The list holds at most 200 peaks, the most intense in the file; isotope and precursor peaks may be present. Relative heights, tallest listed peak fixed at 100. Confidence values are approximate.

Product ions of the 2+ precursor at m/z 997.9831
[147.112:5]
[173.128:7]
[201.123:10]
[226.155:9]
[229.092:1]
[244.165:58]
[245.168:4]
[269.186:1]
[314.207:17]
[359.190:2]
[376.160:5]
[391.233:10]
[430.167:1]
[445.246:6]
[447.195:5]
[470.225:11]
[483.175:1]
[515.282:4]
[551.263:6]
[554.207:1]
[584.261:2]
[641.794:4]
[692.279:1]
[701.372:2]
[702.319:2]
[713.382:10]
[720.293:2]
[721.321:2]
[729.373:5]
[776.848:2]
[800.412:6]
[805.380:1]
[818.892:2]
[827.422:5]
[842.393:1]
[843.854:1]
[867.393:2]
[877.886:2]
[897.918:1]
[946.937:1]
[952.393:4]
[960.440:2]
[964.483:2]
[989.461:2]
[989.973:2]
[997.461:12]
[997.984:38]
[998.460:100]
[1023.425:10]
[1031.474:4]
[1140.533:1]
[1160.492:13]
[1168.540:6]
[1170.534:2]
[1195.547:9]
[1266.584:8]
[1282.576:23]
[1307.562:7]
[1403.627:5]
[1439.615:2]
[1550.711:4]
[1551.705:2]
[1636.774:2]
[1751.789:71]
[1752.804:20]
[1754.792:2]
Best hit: SIIMFHAC[+57.0215]AHNPTGVDPK
Confidence in the match: 99%
Other candidates: nothing close
Elemental formula: C87H135N25O25S2
Calculated mass: 1993.9502 Da
Explained intensity: 65%
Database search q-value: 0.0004
Source protein: Aspartate aminotransferase (NEMVEDRAFT_v1g86861, A7RMR5)
Observed mass: 1993.952 Da
Residues the ladder does not order: S1-I2, P12-T13, G14-V15
Explained peaks:
| m/z | ion |
|---|---|
| 147.11 | y1 |
| 173.13 | a2 |
| 201.12 | b2 |
| 226.16 | y2-H2O |
| 244.17 | y2 |
| 245.17 | y2 13C |
| 314.21 | b3 |
| 359.19 | y3 |
| 445.25 | b4 |
| 470.23 | internal-PTGVD |
| 483.18 | internal-C[+57.0215]AHN |
| 515.28 | y5 |
| 641.79 | b11++ |
| 702.32 | y13++ |
| 713.38 | y7 |
| 729.37 | b6 |
| 800.41 | b7 |
| 818.89 | b15++ |
| 827.42 | y8 |
| 867.39 | b16-H2O++ |
| 897.92 | y16++ |
| 960.44 | b8 |
| 964.48 | y9 |
| 989.46 | p-NH3++ |
| 997.98 | p++ |
| 1031.47 | b9 |
| 1140.53 | a10 |
| 1168.54 | b10 |
| 1195.55 | y11 |
| 1266.58 | y12 |
| 1282.58 | b11 |
| 1403.63 | y13 |
| 1550.71 | y14 |
| 1551.71 | y14 13C |
| 1636.77 | b15 |
| 1751.79 | b16 |
| 1752.80 | b16 13C |

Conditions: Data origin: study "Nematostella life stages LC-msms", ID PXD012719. Source organism: Nematostella vectensis. For digestion, trypsin was used. Data acquired on Q Exactive. Where isotope peaks gave a fragment's charge, it was converted to its singly charged m/z.